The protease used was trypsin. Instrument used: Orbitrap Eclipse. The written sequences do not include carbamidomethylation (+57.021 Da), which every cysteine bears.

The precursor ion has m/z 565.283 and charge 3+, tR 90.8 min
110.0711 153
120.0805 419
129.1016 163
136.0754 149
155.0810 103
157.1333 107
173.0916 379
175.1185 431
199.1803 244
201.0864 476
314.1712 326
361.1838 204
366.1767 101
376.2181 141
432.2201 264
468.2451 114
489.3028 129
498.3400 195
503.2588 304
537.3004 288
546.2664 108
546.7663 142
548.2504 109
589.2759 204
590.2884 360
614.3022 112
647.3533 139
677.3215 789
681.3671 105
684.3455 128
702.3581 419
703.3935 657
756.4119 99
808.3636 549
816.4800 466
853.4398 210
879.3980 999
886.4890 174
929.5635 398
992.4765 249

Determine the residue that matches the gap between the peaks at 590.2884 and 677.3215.
The residue mass of serine (S) is 87.0320, which matches the gap of 87.0331.

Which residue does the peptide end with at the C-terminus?
Arginine, written R.

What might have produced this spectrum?
AQGFGQIIAMSSAAGER
Confidence: secure, 99%
Could also be: none

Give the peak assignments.
120.0805: immonium F, 175.1185: y_1, 361.1838: y_3, 432.2201: y_4, 503.2588: y_5, 589.2759: b_6, 590.2884: y_6, 677.3215: y_7, 684.3455: b_7-H2O, 702.3581: b_7, 808.3636: y_8, 879.3980: y_9, 886.4890: b_9, 992.4765: y_10
Probably co-isolated: AELIDVLTQK (2+), giving 201.0864: b_2, 314.1712: b_3, 376.2181: y_3, 489.3028: y_4, 816.4800: y_7, 929.5635: y_8